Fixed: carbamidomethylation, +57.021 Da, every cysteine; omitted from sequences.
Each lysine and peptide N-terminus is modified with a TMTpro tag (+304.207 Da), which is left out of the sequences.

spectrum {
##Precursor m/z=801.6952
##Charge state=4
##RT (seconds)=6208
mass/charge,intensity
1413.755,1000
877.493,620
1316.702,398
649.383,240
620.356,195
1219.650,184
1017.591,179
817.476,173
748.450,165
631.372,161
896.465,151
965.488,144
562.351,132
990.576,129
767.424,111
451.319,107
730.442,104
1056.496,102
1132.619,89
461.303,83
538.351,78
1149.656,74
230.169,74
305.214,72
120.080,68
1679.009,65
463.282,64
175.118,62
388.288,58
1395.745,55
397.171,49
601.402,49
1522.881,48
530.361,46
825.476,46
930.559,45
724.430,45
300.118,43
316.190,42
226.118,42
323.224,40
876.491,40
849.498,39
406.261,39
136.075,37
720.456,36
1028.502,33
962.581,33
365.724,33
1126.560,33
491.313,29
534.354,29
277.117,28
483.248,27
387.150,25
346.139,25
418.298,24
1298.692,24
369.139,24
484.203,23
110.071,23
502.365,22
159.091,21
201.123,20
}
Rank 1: SVEFECLALGDPKPQVTWSK
Assignment confidence: confident
Monoisotopic mass: 3202.7518 Da
Precursor mass error: -0.0 ppm
Intensity explained: 19%
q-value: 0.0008
Protein: Basement membrane-specific heparan sulfate proteoglycan core protein (Hspg2, Q05793)
Taxon: Mus musculus
Observed mass: 3202.752 Da
Fragment ions: imm. F 120.080, imm. W 159.091, intact tag 305.214, y_1 451.319, b_2 491.313, y_2 538.351, b_3 620.356, y_3 724.430, b_4 767.424, y_4 825.476, b_5 896.465, a_6 1028.502, b_6 1056.496, y_7 1149.656, y_9 1679.009

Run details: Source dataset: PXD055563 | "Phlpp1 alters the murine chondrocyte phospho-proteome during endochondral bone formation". Derived from Mus musculus. Sample conditions: material: chondrocytes; extract: total protein (unenriched); fraction: 10. Proteins were cut into peptides with trypsin. Spectra from Orbitrap Fusion Lumos.